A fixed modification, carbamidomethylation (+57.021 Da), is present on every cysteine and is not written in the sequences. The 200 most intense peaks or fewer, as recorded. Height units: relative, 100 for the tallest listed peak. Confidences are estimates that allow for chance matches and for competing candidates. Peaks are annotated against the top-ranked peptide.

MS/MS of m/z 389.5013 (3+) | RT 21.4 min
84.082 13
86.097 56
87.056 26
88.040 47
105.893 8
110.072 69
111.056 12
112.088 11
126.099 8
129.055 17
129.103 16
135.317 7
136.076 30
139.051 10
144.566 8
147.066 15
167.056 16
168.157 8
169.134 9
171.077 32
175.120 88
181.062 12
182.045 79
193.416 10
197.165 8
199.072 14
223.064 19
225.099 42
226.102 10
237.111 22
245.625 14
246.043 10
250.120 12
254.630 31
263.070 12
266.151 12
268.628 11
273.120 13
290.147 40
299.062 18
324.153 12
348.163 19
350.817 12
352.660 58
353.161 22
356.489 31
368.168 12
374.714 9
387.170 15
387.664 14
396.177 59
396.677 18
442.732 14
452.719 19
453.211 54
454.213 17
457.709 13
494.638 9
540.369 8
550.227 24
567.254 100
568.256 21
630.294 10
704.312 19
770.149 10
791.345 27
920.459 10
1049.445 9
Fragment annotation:
mz,ion
175.120,y1
290.147,y2
453.211,y3
567.254,y4
704.312,y5
352.660,y5++
791.345,y6
396.177,y6++
452.719,y7++
263.070,b2
273.120,y2-NH3
550.227,y4-NH3
387.170,y6-H2O++
387.664,y6-NH3++
199.072,b2-CH4SO
88.040,a1
348.163,a3
368.168,precursor-CH4SO+++
225.099,int(SH)
86.097,L/I immonium
87.056,N immonium
110.072,H immonium
112.088,R-NH3 immonium
136.076,Y immonium
226.102,int(SH) M+1
353.161,y5++ M+1
396.677,y6++ M+1
454.213,y3 M+1
568.256,y4 M+1
Putative peptide: DM[+15.9949]ISHNYDR (very high)
Molecular formula: C47H71N15O18S
Calculated mass: 1165.4822 Da
Precursor error: -0.1 ppm
Matched intensity: 62%
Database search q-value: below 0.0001
Source protein: Vitellogenin domain-containing protein (mttp, A0A8C4DHA7)
Taxon: Dicentrarchus labrax
Order taken from the database: D1-M2

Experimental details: Source species: Dicentrarchus labrax. Experimental condition: material: liver; time: 85 days of feeding. Peptides were generated by digestion with trypsin. The experiment used Q Exactive as its mass spectrometer.